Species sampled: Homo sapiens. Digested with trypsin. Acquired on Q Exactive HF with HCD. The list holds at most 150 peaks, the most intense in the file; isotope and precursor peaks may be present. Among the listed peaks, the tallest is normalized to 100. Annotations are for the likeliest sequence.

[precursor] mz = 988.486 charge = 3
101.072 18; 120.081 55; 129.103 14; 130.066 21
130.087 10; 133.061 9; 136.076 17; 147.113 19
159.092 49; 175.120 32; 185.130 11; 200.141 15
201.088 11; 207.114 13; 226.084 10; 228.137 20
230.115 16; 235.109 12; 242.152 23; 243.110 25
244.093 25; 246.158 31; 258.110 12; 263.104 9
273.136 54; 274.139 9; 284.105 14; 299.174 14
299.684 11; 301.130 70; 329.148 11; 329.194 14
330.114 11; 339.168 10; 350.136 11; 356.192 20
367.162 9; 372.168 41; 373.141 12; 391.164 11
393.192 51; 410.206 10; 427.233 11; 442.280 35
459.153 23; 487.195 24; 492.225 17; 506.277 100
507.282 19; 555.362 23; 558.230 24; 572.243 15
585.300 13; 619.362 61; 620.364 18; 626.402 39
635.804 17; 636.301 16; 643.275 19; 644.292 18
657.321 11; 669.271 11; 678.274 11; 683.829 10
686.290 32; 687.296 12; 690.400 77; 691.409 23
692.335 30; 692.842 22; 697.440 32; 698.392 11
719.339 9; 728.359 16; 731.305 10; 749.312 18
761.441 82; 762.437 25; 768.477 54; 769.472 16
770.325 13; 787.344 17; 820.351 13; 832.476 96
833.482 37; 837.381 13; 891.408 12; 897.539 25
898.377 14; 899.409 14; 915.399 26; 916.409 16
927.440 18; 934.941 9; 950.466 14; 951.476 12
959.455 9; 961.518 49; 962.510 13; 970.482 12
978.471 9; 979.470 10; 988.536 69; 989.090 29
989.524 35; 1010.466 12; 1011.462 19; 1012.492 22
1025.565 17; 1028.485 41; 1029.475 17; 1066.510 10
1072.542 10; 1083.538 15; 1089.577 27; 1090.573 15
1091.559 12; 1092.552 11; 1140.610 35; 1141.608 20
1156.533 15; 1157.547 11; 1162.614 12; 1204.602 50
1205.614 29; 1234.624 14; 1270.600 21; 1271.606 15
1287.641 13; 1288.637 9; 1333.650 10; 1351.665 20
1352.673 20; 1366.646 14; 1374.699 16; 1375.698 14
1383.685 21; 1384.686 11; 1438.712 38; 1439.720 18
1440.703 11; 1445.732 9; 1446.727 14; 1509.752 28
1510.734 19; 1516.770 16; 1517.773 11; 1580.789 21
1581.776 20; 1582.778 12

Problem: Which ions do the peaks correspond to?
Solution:
175.120  y1+
246.158  y2+
393.192  y3+
506.277  y4+
619.362  y5+
690.400  y6+
761.441  y7+
832.476  y8+
961.518  y9+
1089.577  y10+
1204.602  y11+
1351.665  y12+
1438.712  y13+
1509.752  y14+
1580.789  y15+
950.466  y26+++
301.130  b2+
372.168  b3+
487.195  b4+
558.230  b5+
686.290  b6+
787.344  b7+
915.399  b8+
1028.485  b9+
1156.533  b10+
1270.600  b11+
1383.685  b12+
329.194  y3-CH4SO+
442.280  y4-CH4SO+
555.362  y5-CH4SO+
626.402  y6-CH4SO+
697.440  y7-CH4SO+
768.477  y8-CH4SO+
1072.542  y10-NH3+
1140.610  y11-CH4SO+
1333.650  y12-H2O+
1374.699  y13-CH4SO+
1287.641  y24-H2O++
284.105  b2-NH3+
669.271  b6-NH3+
770.325  b7-NH3+
898.377  b8-NH3+
1010.466  b9-H2O+
1011.462  b9-NH3+
1366.646  b12-NH3+
273.136  a2+
185.130  int IA
200.141  int NI-CO
201.088  int EA
207.114  int SF-CO
228.137  int NI
230.115  int QT
235.109  int SF
242.152  int QI
243.110  int QN
244.093  int DQ
258.110  int QE
263.104  int FD
299.174  int NIA
329.148  int QEA
350.136  int SFD
356.192  int IQN
391.164  int FDQ
427.233  int QNIA
101.072  imm(Q)
120.081  imm(F)
159.092  imm(W)
274.139  a2+ M+1
507.282  y4+ M+1
620.364  y5+ M+1
687.296  b6+ M+1
691.409  y6+ M+1
762.437  y7+ M+1
833.482  y8+ M+1
916.409  b8+ M+1
1090.573  y10+ M+1
1141.608  y11-CH4SO+ M+1
1157.547  b10+ M+1
1205.614  y11+ M+1
1271.606  b11+ M+1
1352.673  y12+ M+1
1375.698  y13-CH4SO+ M+1
1384.686  b12+ M+1
1439.720  y13+ M+1

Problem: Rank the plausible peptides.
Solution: NWADAQTQIQNIAASFDQEAAAILM[Oxidation]AR (99%)